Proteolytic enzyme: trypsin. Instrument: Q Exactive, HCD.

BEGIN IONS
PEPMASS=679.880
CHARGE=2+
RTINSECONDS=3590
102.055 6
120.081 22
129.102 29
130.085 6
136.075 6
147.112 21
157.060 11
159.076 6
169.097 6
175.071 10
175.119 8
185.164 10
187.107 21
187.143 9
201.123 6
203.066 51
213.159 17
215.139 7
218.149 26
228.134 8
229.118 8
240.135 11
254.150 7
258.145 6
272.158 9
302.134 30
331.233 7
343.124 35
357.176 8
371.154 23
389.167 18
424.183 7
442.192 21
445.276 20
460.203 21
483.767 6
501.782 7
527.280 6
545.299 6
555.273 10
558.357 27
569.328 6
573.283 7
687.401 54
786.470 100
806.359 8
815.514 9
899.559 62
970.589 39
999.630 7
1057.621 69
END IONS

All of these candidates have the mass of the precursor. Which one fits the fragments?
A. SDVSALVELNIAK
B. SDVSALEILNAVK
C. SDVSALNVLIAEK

Which one? A, SDVSALVELNIAK. Compare the matched b and y ions: 15 for A, 10 for B and 10 for C.

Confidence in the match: 0.99
Interpreted peaks: 147.112 = y1 | 218.149 = y2 | 331.233 = y3 | 445.276 = y4 | 558.357 = y5 | 687.401 = y6 | 786.470 = y7 | 899.559 = y8 | 970.589 = y9 | 1057.621 = y10 | 203.066 = b2 | 302.134 = b3 | 389.167 = b4 | 460.203 = b5 | 573.283 = b6 | 129.102 = y1-H2O | 130.085 = y1-NH3 | 201.123 = y2-NH3 | 371.154 = b4-H2O | 442.192 = b5-H2O | 555.273 = b6-H2O | 175.071 = a2 | 159.076 = int. SA | 169.097 = int. VS-H2O | 185.164 = int. LV-CO | 187.107 = int. VS | 213.159 = int. LV | 228.134 = int. LN | 229.118 = int. VE | 240.135 = int. VSA-H2O | 254.150 = int. SAL-H2O | 258.145 = int. VSA | 272.158 = int. SAL | 357.176 = int. ELN | 102.055 = E immonium